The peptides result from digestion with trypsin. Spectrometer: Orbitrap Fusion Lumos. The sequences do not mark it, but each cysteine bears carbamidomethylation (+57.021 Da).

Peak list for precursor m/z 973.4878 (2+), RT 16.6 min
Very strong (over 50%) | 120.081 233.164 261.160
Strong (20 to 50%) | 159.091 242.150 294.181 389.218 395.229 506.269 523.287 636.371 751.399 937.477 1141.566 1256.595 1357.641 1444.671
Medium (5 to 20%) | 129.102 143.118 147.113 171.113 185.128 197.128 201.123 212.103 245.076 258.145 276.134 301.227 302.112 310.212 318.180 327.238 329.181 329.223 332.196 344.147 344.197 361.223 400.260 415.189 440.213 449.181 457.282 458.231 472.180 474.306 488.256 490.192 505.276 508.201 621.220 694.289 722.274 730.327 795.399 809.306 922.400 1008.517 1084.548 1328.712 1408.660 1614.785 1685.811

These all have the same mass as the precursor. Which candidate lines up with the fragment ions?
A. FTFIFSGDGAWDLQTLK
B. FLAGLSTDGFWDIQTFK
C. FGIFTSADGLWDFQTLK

Choice B (FLAGLSTDGFWDIQTFK). Matched b and y ion counts: 1 for A, 17 for B and 5 for C.

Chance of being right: 0.99
Labelled peaks: immonium F at 120.081, y(1)-H2O at 129.102, int(GL-CO) at 143.118, y(1) at 147.113, immonium W at 159.091, int(GL) at 171.113, int(LA) at 185.128, int(LS) at 201.123, a(2) at 233.164, int(IQ) at 242.150, int(GLS) at 258.145, b(2) at 261.160, y(2) at 294.181, int(WD) at 302.112, int(AGLS) at 329.181, b(3) at 332.196, a(4) at 361.223, b(4) at 389.218, y(3) at 395.229, int(FWD) at 449.181, y(4)-H2O at 505.276, y(4) at 523.287, y(5) at 636.371, y(6) at 751.399, y(7) at 937.477, y(8) at 1084.548, y(9) at 1141.566, y(10) at 1256.595, y(11) at 1357.641, y(12) at 1444.671, y(14) at 1614.785, y(15) at 1685.811